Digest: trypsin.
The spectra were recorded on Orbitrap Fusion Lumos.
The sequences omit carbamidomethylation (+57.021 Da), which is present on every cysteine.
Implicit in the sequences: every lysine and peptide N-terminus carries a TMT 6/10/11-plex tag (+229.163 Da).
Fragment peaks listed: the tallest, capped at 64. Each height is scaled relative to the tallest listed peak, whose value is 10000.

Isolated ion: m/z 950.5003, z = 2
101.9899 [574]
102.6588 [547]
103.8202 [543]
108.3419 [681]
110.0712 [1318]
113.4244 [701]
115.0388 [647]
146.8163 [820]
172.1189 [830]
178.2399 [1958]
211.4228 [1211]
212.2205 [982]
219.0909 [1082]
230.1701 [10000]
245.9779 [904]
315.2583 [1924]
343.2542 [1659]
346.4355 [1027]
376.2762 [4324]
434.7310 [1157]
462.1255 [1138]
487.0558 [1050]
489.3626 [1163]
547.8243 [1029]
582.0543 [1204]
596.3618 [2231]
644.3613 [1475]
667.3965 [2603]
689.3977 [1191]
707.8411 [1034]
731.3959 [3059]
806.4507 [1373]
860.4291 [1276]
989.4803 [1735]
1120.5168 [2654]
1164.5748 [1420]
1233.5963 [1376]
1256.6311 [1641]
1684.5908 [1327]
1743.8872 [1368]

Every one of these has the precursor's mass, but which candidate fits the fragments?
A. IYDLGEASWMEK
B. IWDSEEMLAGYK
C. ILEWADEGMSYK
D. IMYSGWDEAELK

Candidate B: IWDSEEMLAGYK.

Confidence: confident, 99%
Interpreted peaks: y1 376.2762; y3 596.3618; y4 667.3965; y9 1256.6311; b1 343.2542; b3 644.3613; b4 731.3959; b5 860.4291; b6 989.4803; b7 1120.5168; b8 1233.5963; a1 315.2583; intact tag 230.1701